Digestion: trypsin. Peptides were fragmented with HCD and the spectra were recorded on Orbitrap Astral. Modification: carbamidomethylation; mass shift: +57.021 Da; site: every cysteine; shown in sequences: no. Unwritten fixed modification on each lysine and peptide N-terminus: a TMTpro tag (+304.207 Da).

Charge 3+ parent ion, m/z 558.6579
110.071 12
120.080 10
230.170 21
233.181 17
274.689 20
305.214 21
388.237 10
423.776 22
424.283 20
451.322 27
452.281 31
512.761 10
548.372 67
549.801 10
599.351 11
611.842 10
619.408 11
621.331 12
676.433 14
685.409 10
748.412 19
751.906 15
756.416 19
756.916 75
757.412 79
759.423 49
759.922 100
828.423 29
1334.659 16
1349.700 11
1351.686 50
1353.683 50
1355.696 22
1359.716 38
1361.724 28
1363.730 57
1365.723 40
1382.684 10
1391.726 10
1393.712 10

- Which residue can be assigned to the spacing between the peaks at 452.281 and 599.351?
  The distance between the peaks is 147.070, which fits the residue mass of phenylalanine (F), 147.068.

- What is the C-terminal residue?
  Lysine, K.

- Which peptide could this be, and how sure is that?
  {"FFGGDR[Methyl]GAPK": "fairly confident, 90%"}

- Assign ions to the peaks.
  y2 548.372, b1 452.281, b5 828.423, y1 451.322, y5++ 423.776, cleaved tag 305.214, y2++ 274.689, a1 424.283, y4 676.433, y3 619.408, b2 599.351, y9++ 611.842, imm. F 120.080

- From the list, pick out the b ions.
  b1, b2 and b5.

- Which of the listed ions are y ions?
  y1, y2, y3, y4, y5 and y9.